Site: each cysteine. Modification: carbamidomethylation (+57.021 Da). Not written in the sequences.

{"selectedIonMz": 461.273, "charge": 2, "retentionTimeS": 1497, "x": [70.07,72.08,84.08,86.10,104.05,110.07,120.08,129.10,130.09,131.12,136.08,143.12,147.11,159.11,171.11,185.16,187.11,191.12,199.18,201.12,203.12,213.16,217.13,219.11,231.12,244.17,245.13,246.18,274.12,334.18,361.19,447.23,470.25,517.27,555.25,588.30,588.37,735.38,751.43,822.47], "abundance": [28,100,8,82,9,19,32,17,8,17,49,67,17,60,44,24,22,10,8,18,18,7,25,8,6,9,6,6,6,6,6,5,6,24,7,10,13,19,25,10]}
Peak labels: {"72.08": "immonium V", "84.08": "immonium K-NH3", "86.10": "immonium L/I", "129.10": "y1-H2O", "130.09": "y1-NH3", "136.08": "immonium Y", "143.12": "a2", "147.11": "y1", "171.11": "b2", "185.16": "internal-LV-CO", "213.16": "internal-LV", "246.18": "y2", "334.18": "b3", "588.37": "y6", "751.43": "y7", "822.47": "y8"}
Shortlist: {"VAYGTALVK": "very high, 99%"}
Molecular formula: C43H72N10O12; Explained intensity: 56%; Bonds covered: 5 of 8; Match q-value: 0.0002; Source protein: transketolase (PSYICH_LOCUS4261, A0A9P0CRY4); Neutral mass: 920.531 Da; Residues the ladder does not order: G4-L7

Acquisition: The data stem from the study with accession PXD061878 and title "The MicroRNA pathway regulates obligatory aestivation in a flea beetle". Sample: Psylliodes chrysocephalus. The sample: material: whole body, adult females (pool of 4). Proteins were cut into peptides with trypsin. The measurements used Q Exactive as the mass spectrometer and HCD for fragmentation.